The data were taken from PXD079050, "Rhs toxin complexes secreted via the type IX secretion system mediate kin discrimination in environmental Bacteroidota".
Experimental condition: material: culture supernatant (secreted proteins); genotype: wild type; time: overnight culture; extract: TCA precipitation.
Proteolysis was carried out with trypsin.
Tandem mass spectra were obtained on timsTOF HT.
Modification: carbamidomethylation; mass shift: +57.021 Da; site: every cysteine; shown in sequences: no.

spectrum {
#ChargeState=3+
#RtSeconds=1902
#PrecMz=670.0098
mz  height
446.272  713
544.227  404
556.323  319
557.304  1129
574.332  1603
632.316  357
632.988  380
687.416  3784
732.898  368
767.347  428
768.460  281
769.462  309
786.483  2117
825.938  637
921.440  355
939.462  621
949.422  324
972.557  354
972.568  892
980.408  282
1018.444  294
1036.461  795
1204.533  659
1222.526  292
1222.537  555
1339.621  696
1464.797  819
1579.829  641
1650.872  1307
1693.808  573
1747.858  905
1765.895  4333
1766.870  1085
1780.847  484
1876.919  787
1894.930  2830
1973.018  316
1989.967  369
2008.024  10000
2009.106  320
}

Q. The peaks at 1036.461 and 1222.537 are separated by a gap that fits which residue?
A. Observed 186.076, residue mass 186.079, matched to tryptophan (W).

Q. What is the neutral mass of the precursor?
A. Using (m/z − 1.00728) × 3, the mass is 2007.008 Da.

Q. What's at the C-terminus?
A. That is lysine (K).

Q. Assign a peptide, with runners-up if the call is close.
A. IEDADKNYSWVLQGNKK
Assignment confidence: very high

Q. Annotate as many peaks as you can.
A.
m/z 2008.024: prec
m/z 1765.895: y15
m/z 687.416: y6
m/z 1894.930: y16
m/z 786.483: y7
m/z 574.332: y5
m/z 1650.872: y14
m/z 557.304: y5-NH3
m/z 1747.858: y15-H2O
m/z 972.568: y8
m/z 1464.797: y12
m/z 1036.461: b9
m/z 1876.919: y16-H2O
m/z 446.272: y4
m/z 1204.533: b10-H2O
m/z 1579.829: y13
m/z 825.938: y14++
m/z 939.462: y16-NH3++
m/z 1222.537: b10
m/z 544.227: b5
m/z 732.898: y12++
m/z 632.316: y16+++
m/z 921.440: a8
m/z 949.422: b8
m/z 769.462: y7-NH3
m/z 1018.444: b9-H2O